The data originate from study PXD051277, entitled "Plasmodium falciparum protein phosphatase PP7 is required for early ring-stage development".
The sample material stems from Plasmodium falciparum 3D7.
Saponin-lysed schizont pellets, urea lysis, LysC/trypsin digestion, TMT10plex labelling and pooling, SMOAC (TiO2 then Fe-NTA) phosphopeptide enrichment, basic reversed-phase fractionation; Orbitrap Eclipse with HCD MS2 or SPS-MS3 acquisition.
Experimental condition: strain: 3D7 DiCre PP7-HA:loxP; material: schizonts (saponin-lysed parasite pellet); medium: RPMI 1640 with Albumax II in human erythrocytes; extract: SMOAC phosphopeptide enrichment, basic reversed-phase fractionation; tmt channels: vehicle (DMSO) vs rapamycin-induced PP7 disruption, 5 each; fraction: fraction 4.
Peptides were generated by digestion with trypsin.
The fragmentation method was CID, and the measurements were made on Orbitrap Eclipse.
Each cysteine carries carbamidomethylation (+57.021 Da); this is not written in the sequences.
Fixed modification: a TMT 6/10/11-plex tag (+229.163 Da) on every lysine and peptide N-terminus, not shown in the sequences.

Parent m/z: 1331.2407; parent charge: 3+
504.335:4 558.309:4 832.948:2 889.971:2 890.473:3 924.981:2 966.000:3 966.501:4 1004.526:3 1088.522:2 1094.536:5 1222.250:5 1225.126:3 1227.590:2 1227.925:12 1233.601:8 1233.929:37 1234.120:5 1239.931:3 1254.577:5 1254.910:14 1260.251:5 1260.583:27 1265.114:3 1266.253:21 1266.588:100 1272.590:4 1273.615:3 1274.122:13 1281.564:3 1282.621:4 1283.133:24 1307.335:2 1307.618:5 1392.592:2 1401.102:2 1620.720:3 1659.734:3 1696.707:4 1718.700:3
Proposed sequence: NVDEINTYEKNS[Phospho]T[Phospho]FS[Phospho]NNNDMETNDQK
Probability correct: 0.80
Alternatives: -
Neutral mass: 3990.700 Da
Peak assignments:
504.335 4 y(2)
558.309 4 b(3)
832.948 2 b(10)++
889.971 2 b(11)++
890.473 3 b(11)++ iso1
924.981 2 ?
966.000 3 ?
966.501 4 ?
1004.526 3 ?
1088.522 2 b(14)-H3PO4++
1094.536 5 y(7)
1222.250 5 ?
1225.126 3 ?
1227.590 2 ?
1227.925 12 ?
1233.601 8 ?
1233.929 37 ?
1234.120 5 ?
1239.931 3 ?
1254.577 5 ?
1254.910 14 ?
1260.251 5 ?
1260.583 27 ?
1265.114 3 ?
1266.253 21 ?
1266.588 100 ?
1272.590 4 ?
1273.615 3 ?
1274.122 13 ?
1281.564 3 ?
1282.621 4 ?
1283.133 24 ?
1307.335 2 ?
1307.618 5 ?
1392.592 2 ?
1401.102 2 ?
1620.720 3 y(12)-H3PO4
1659.734 3 ?
1696.707 4 ?
1718.700 3 y(12)